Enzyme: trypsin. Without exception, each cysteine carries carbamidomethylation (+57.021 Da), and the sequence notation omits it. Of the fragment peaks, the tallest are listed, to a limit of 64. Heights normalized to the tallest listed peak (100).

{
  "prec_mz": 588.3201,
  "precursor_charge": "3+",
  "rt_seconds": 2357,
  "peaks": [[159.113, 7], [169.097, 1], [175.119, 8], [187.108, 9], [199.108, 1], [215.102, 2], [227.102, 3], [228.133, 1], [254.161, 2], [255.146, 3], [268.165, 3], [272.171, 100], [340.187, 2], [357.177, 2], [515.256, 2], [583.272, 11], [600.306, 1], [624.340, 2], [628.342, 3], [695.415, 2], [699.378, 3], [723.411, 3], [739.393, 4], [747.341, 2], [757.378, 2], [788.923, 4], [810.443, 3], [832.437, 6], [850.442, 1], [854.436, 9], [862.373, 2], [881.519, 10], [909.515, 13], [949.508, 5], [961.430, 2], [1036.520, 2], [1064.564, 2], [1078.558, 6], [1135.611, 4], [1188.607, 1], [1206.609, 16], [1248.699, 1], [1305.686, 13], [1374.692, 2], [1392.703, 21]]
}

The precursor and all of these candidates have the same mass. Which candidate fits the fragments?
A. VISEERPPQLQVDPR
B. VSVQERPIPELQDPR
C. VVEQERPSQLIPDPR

B, VSVQERPIPELQDPR. Ion types: b and y; matched: 3 for A, 15 for B and 3 for C.

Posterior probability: 99%
Peak labels: y2 272.17; b8 909.52; PELQD internal 583.27; a8 881.52; y7 854.44; b2 187.11; y1 175.12; a2 159.11; y14^2+ 832.44; y8-18 949.51; b10 1135.61; y13^2+ 788.92; y12^2+ 739.39; y2-17 255.15; PE internal 227.10; b3-18 268.17; b6 699.38; y5 628.34; y2-18 254.16; y4 515.26; VQE internal 357.18; y9 1064.56; y6 757.38; IPE internal 340.19; VQ internal 228.13; b2-18 169.10; PE-28 internal 199.11; b11 1248.70